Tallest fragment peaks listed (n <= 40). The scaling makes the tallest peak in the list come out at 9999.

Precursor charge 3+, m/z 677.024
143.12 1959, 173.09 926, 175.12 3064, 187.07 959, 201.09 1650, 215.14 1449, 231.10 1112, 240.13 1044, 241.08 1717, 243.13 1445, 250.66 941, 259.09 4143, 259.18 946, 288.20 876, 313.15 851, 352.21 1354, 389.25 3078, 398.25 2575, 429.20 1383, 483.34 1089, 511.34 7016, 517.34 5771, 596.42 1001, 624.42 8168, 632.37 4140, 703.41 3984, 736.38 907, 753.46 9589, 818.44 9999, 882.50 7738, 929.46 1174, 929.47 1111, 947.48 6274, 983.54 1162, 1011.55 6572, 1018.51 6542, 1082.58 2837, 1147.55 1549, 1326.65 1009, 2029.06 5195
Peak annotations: 818.44 y7; 753.46 b6; 624.42 b5; 882.50 b7; 511.34 b4; 1011.55 b8; 1018.51 y9; 947.48 y8; 517.34 y4; 2029.06 p; 259.09 internal-EE; 632.37 y5; 703.41 y6; 389.25 y3; 175.12 y1; 1082.58 b9; 398.25 b3; 241.08 internal-EE-H2O; 201.09 internal-EA; 1147.55 y10; 215.14 internal-TL; 243.13 internal-LE; 352.21 y6++; 231.10 internal-EE-CO; 929.47 y8-H2O; 483.34 a4; 1326.65 b11; 596.42 a5; 187.07 internal-DA; 259.18 y4++; 250.66 y4-NH3++; 173.09 internal-EA-CO; 288.20 y2
Candidate: RLQLLEEEAEDADKTLR (prob. 0.99)
Formula: C85H145N25O32; Calculated monoisotopic mass: 2028.0487 Da; Intensity explained: 93%; Cleavages seen: 14 of 16; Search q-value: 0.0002; Source protein: Tropomyosin (BJF96_g1428, A0A2J8D5W4); Organism: Verticillium dahliae; Precursor neutral mass: 2028.050 Da

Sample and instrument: The origin of the sample is Verticillium dahliae JR2. Mycelium grown 5 days in potato dextrose medium; protein extraction, GFP-Trap agarose pull-down, chloroform-methanol extraction, trypsin digest with RapiGest, StageTip cleanup; nanoLC-MS/MS on Q Exactive HF (HCD), MaxQuant/Perseus label-free analysis. Experimental condition: strain: JR2; material: mycelium; medium: potato dextrose medium; time: 5 days growth; extract: GFP-Trap pull-down eluate. Proteins were cut into peptides with trypsin. MS used: Q Exactive HF. The software merged each recognised isotope cluster into one peak at charge 1.